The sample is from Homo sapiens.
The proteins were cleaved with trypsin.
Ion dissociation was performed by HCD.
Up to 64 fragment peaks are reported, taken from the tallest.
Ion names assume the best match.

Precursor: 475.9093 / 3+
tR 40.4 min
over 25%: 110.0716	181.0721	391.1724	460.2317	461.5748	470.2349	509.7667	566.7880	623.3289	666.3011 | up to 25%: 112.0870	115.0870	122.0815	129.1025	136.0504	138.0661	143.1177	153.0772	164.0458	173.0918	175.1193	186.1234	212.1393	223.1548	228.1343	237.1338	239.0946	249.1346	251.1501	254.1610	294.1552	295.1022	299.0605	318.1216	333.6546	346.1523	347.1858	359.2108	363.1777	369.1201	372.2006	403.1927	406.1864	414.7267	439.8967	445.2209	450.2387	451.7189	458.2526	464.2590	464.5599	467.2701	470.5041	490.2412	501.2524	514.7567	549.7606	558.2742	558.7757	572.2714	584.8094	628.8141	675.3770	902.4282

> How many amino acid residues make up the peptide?
The peptide has 11 residues.

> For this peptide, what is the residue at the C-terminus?
The residue is arginine (R).

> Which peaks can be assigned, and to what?
110.0716 -> Imm-H | 112.0870 -> Imm-R-NH3 | 153.0772 -> a1 | 175.1193 -> y1 | 181.0721 -> b1 | 228.1343 -> int(LN) | 254.1610 -> int(PR) | 294.1552 -> b2 | 318.1216 -> y2-NH3 | 333.6546 -> y5^2 | 372.2006 -> b6-NH3^2 | 391.1724 -> b3-NH3 | 403.1927 -> y6-NH3^2 | 406.1864 -> y3 | 451.7189 -> y7-NH3^2 | 460.2317 -> y7^2 | 467.2701 -> int(NVPR) | 470.2349 -> prec-NH3^3 | 490.2412 -> b4-NH3 | 501.2524 -> y8-NH3^2 | 509.7667 -> y8^2 | 558.2742 -> y9-NH3^2 | 558.7757 -> y9-NH3^2 isotope | 566.7880 -> y9^2 | 623.3289 -> y10^2 | 666.3011 -> y5 | 902.4282 -> y7-NH3

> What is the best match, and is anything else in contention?
[+43.0058]-HLNVPRPYAC[+57.0215]R
Estimated confidence: secure
Other possibilities: none in contention

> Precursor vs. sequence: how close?
From the calculated m/z, 475.9105, an error of -2.4 ppm follows.

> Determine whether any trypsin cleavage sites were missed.
None present.